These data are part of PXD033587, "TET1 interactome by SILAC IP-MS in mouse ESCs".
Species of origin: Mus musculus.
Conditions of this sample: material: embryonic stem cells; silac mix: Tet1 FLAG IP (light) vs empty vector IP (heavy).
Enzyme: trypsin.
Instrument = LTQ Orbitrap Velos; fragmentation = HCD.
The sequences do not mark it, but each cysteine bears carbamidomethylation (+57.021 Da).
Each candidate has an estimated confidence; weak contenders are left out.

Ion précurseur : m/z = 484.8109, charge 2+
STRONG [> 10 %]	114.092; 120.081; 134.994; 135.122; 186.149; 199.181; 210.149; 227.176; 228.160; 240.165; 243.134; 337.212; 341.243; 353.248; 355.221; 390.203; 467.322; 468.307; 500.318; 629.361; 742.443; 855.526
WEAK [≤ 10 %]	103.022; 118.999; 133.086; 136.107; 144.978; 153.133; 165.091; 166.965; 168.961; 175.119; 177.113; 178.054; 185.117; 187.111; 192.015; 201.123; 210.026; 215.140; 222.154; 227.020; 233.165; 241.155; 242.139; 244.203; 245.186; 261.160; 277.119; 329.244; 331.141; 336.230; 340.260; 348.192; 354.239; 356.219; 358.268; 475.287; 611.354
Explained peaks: y1 153.133; y2 240.165; y3 353.248; y4 500.318; y5 629.361; y6 742.443; y7 855.526; b2 227.176; b3 340.260; y1-H2O 135.122; y1-NH3 136.107; y2-H2O 222.154; y5-H2O 611.354; a2 199.181; internal-LS 201.123; internal-LE-CO 215.140; internal-FL-CO 233.165; internal-LE 243.134; internal-FL 261.160; internal-EF 277.119; internal-FLS 348.192; internal-ILE 356.219; internal-LEF 390.203; immonium F 120.081
Ranked matches:
* IILEFLSK(+6.02) [secure, 99%]
Modified residues: a heavy SILAC label on K8 | Elemental formula: C41[13C]6H79N9O12 | Error: +2.4 ppm | Explained intensity: 63% | Bond coverage: 7 of 7 | Protein's organism: Mus musculus | Residues whose order the peaks leave open: none